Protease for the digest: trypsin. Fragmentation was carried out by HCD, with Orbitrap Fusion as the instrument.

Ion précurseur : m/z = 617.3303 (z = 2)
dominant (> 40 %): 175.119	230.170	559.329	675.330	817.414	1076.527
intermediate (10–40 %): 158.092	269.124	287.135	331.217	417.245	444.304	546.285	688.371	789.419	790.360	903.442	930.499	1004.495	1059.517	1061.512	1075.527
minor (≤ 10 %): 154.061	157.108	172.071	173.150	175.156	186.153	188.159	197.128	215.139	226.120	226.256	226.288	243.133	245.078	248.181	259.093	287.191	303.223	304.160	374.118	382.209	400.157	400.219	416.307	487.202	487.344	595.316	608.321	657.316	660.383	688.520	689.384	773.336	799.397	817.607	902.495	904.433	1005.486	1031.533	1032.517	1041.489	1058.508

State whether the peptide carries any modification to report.
Yes, the peptide has a TMT 6/10/11-plex tag on the N-terminus.

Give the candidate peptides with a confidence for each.
(+229.16)-TIDEELER - 99%

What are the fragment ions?
175.119 is y1, 304.160 is y2, 417.245 is y3, 546.285 is y4, 675.330 is y5, 790.360 is y6, 903.442 is y7, 331.217 is b1, 444.304 is b2, 559.329 is b3, 688.371 is b4, 817.414 is b5, 930.499 is b6, 157.108 is y1-H2O, 158.092 is y1-NH3, 287.135 is y2-NH3, 400.219 is y3-NH3, 657.316 is y5-H2O, 773.336 is y6-NH3, 799.397 is b5-H2O, 303.223 is a1, 416.307 is a2, 789.419 is a5, 608.321 is precursor-H2O^2+, 215.139 is int EL-CO, 243.133 is int EL, 245.078 is int DE, 259.093 is int EE, 374.118 is int DEE, 487.202 is int IDEE, 230.170 is intact tag

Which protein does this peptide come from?
Thioredoxin-related transmembrane protein 2 (TMX2, Q9Y320), residues 145 to 152.

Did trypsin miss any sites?
Zero.

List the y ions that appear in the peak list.
y1, y2, y3, y4, y5, y6 and y7.

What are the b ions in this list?
b1, b2, b3, b4, b5 and b6.